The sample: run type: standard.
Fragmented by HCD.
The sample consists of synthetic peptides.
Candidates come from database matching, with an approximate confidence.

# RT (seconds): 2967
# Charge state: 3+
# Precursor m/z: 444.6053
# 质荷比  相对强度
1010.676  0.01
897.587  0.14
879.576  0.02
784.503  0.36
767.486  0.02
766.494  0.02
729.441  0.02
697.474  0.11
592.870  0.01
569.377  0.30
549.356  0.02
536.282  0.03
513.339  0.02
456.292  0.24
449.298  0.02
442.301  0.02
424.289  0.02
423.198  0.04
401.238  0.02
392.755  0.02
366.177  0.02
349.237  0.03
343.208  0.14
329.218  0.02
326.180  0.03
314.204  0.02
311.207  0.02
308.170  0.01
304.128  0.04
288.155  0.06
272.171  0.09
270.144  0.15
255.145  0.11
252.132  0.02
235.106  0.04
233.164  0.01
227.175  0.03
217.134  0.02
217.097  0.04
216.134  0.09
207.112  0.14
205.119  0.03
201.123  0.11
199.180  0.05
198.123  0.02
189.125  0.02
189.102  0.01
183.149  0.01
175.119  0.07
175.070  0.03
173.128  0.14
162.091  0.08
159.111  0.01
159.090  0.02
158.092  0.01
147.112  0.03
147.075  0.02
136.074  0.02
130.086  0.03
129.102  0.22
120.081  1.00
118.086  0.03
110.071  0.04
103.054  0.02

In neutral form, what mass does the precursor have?
Take the m/z, subtract 1.00728, multiply what remains by 3, and you get 1330.794 Da.

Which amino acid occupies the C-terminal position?
Arginine, R.

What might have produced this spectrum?
FSSLLSKLLAPR
Reliability: 99%

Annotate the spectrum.
175.119 = y1, 272.171 = y2, 343.208 = y3, 456.292 = y4, 569.377 = y5, 697.474 = y6, 349.237 = y6(2+), 784.503 = y7, 392.755 = y7(2+), 897.587 = y8, 449.298 = y8(2+), 1010.676 = y9, 549.356 = y10(2+), 592.870 = y11(2+), 235.106 = b2, 158.092 = y1-NH3, 255.145 = y2-NH3, 326.180 = y3-NH3, 766.494 = y7-H2O, 879.576 = y8-H2O, 217.097 = b2-H2O, 304.128 = b3-H2O, 207.112 = a2, 147.075 = internal SS-CO, 173.128 = internal SL-CO, 175.070 = internal SS, 198.123 = internal SK-H2O, 199.180 = internal LL-CO, 201.123 = internal SL, 216.134 = internal SK, 227.175 = internal LL, 270.144 = internal SSL-H2O, 288.155 = internal SSL, 311.207 = internal LSK-H2O, 314.204 = internal SLL, 329.218 = internal LSK, 401.238 = internal SSLL, 442.301 = internal LLSK, 120.081 = F immonium